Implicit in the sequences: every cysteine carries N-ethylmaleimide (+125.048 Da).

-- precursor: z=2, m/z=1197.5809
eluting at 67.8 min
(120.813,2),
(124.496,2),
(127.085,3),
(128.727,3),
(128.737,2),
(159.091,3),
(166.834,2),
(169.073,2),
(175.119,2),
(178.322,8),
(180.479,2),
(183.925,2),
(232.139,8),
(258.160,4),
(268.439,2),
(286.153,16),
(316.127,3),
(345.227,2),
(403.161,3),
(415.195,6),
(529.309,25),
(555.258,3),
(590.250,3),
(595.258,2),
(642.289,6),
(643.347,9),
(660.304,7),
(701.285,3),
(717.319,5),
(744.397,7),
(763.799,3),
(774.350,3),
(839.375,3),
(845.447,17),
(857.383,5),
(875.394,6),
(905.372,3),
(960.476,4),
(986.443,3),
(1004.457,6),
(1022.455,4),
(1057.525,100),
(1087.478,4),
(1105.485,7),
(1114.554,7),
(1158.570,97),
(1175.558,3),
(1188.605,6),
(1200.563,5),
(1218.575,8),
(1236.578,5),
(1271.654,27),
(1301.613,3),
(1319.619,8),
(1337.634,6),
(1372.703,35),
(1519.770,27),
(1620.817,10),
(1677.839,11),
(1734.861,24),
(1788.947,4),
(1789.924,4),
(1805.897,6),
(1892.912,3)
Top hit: VWESSAGGTFTITPDTTNPSLGR
Confidence in the match: almost certain
Also possible: nothing close
PTMs: none
Formula: C104H160N28O37
Calculated monoisotopic mass: 2393.1499 Da
Matched intensity: 83%
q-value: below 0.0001
Termini: one end was not made by the enzyme
Residues whose order the peaks leave open: V1-W2, P19-S20
Assignments:
* 1057.525 = y10
* 1158.570 = y11
* 1372.703 = y13
* 1271.654 = y12
* 1519.770 = y14
* 529.309 = y5
* 1734.861 = y17
* 845.447 = y8
* 286.153 = b2
* 1677.839 = y16
* 1620.817 = y15
* 643.347 = y6
* 1218.575 = b12-H2O
* 232.139 = y2
* 1319.619 = b13-H2O
* 744.397 = y7
* 1105.485 = b11-H2O
* 415.195 = b3
* 1805.897 = y18
* 1337.634 = b13
* 642.289 = b6-H2O
* 875.394 = b9
* 1236.578 = b12
* 857.383 = b9-H2O
* 717.319 = b7
* 258.160 = a2
* 1022.455 = b10
* 960.476 = y9
* 316.127 = internal-WE
* 1892.912 = y19
* 403.161 = internal-WES
* 159.091 = Imm-W
* 345.227 = y3
* 175.119 = y1

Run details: Organisms in this study: Yarrowia lipolytica and Rhodotorula toruloides. Sample details: strain: IFO0880; material: cells; method: label-free data-dependent acquisition, Orbitrap Fusion Lumos. Proteins were cut into peptides with trypsin. The technique used to fragment the peptides was HCD.